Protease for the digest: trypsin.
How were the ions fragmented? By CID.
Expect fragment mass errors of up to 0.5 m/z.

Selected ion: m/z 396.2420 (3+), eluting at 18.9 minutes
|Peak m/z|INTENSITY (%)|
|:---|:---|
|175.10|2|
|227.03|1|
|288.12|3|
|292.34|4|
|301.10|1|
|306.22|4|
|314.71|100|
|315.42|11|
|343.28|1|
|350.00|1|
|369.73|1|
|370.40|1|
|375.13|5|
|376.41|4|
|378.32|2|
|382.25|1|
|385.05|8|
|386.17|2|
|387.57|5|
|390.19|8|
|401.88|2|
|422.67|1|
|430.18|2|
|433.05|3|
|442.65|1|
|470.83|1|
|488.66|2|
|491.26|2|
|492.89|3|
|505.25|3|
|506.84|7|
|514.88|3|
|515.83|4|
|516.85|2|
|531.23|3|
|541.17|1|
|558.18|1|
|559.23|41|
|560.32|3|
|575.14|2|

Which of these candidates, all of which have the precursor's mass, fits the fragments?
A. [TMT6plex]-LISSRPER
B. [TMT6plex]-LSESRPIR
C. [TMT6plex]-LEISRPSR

The answer is B, [TMT6plex]-LSESRPIR. For the b and y ions, the match counts are 5 for A, 11 for B and 5 for C.

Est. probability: 99%
What each peak is: y1 at 175.10, y2 at 288.12, y5++ at 314.71, y3 at 385.05, y3 M+1 at 386.17, precursor-H2O+++ at 390.19, b5++ at 401.88, b7++ at 506.84, a3 at 531.23, b3 at 559.23, b3 M+1 at 560.32